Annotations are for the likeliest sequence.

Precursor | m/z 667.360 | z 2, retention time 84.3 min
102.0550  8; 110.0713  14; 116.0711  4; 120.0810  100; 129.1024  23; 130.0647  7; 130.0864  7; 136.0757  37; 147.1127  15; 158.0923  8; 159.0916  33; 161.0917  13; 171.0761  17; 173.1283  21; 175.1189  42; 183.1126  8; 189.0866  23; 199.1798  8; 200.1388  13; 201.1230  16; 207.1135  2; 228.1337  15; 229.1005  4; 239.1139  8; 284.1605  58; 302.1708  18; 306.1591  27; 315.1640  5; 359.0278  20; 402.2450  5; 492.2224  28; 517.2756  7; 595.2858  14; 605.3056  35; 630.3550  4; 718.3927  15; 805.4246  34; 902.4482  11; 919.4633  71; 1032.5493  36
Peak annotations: 175.1189 (y1 +R); 306.1591 (y2 +M); 492.2224 (y4 +GE); 605.3056 (y5 +L); 718.3927 (y6 +L); 805.4246 (y7 +S); 919.4633 (y8 +N); 1032.5493 (y9 +L); 189.0866 (b2 +TS); 302.1708 (b3 +L); 158.0923 (y1-NH3); 171.0761 (b2-H2O); 284.1605 (b3-H2O); 161.0917 (a2); 173.1283 (int SL-CO); 183.1126 (int SL-H2O); 200.1388 (int LN-CO); 201.1230 (int SL); 228.1337 (int LN); 315.1640 (int LNS); 102.0550 (E immonium)
Peptide: TSLLNSLLGEMR
Assignment confidence: 0.99
Modifications: none | Molecular formula: C56H100N16O19S | Theoretical neutral mass: 1332.7071 Da | Backbone bonds with an ion: 9 of 11 | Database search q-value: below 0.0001 | Measured neutral mass: 1332.705 Da | Order not shown by the fragments: T1-S2, G9-E10

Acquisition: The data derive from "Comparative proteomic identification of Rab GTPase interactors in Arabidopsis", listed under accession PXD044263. The sample originates from Arabidopsis thaliana. The sample: strain: Col-0; material: roots; treatment: naphthyl acetic acid; dose: 5 µM; time: 3 days after treatment (17 days growth); medium: 0.3x Murashige and Skoog, 1% sucrose, liquid; extract: anti-GFP co-immunoprecipitation of crosslinked microsomes. Proteolysis: trypsin. Note that the instrument was Q Exactive.